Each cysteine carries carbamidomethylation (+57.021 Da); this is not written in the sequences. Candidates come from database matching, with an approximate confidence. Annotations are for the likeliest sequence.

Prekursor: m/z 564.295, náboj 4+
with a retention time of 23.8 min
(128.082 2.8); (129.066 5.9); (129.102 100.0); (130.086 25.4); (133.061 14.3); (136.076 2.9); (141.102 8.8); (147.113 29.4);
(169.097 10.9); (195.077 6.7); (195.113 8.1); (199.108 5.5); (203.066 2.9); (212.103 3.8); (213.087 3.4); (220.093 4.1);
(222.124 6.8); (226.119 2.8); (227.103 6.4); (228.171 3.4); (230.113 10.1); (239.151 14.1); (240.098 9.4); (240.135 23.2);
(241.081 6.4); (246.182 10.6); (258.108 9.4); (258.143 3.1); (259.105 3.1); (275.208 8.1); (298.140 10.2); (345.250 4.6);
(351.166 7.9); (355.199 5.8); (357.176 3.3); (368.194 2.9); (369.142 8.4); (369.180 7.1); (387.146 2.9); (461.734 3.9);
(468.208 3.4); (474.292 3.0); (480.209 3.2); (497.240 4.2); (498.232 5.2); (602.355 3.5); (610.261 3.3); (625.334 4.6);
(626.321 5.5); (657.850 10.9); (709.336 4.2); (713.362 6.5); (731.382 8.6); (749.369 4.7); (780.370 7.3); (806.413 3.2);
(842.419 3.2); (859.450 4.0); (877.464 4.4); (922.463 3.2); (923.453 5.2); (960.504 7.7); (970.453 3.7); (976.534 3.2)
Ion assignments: 147.11 y1; 246.18 y2; 345.25 y3; 474.29 y4; 602.36 y5; 859.45 y7; 960.50 y8; 657.85 y11^2; 806.41 y14^2; 129.10 y1-H2O; 130.09 y1-NH3; 228.17 y2-H2O; 842.42 y7-NH3; 713.36 y12-H2O^2; 749.37 y13-NH3^2; 239.15 b2-H2O; 240.14 b2-NH3; 368.19 b3-H2O; 369.18 b3-NH3; 497.24 b4-H2O; 625.33 b5-H2O; 626.32 b5-NH3; 922.46 b8-H2O; 923.45 b8-NH3; 461.73 b8-H2O^2; 298.14 internal-PAE; 355.20 internal-EKP; 357.18 internal-QEV
Likeliest peptide: QKEEKPAEPEKTQEQEVVK
Conf.: 99%
Mods: none
Backbone bonds with an ion: 9 of 18
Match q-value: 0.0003
Protein match: OmpA family protein (TDE_1663, Q73M47)
Residues: 25-43
Taxon: Treponema denticola

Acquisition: This sample is of Treponema denticola ATCC 35405 origin. Sample details: strain: ATCC 35405. enzyme=trypsin. Instrument: Q Exactive (fragmentation by HCD).